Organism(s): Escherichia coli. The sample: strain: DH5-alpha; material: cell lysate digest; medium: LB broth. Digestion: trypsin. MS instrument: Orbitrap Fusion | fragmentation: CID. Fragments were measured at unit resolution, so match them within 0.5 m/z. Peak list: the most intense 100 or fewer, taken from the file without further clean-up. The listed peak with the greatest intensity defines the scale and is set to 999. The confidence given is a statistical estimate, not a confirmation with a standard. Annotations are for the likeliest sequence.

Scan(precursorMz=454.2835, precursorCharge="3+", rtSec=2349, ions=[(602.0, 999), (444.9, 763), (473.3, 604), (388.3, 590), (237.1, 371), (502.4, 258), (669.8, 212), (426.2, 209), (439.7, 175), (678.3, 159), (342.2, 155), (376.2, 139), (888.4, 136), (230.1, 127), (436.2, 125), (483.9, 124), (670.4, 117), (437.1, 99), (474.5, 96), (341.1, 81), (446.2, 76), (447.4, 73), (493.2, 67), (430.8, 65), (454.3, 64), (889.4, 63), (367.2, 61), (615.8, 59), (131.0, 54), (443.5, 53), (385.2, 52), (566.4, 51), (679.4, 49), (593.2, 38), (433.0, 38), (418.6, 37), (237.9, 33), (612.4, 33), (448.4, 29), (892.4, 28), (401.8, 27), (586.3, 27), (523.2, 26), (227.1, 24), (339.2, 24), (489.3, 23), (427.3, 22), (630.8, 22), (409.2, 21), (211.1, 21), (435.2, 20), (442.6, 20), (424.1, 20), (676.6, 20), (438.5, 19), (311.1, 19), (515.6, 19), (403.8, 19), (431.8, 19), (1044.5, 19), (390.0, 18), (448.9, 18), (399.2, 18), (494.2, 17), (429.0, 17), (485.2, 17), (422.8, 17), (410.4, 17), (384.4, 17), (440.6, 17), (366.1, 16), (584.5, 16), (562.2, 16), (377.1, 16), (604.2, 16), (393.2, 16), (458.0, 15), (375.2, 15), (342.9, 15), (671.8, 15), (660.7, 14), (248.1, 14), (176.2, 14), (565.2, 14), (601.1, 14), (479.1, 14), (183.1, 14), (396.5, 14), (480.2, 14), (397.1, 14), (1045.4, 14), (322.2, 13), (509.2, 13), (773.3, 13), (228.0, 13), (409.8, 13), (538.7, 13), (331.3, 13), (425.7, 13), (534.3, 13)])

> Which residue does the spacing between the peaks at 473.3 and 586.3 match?
The residue mass of leucine or isoleucine (L/I) is 113.1, which matches the gap of 113.0.

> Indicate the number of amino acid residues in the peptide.
The peptide is 8 residues long.

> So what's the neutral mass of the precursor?
1359.829 Da, obtained as 3 × (m/z − 1.00728).

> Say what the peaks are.
376.2	y1 +K[TMT6plex]
473.3	y2 +P
237.1	y2++
586.3	y3 +L
342.2	y4++ +P
678.3	b4
388.3	b5++ +P
888.4	b6 +L
444.9	b6++
493.2	b7++ +P
436.2	b6-H2O++ or b6-NH3++
377.1	y1 isotope
474.5	y2 isotope
679.4	b4 isotope
889.4	b6 isotope

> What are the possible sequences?
[TMT6plex]-YGDIPLPK[TMT6plex] (confidence 99%)

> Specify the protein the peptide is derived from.
Ribosomal large subunit pseudouridine synthase B (rluB, Q8X4Q8), residues 215 to 222.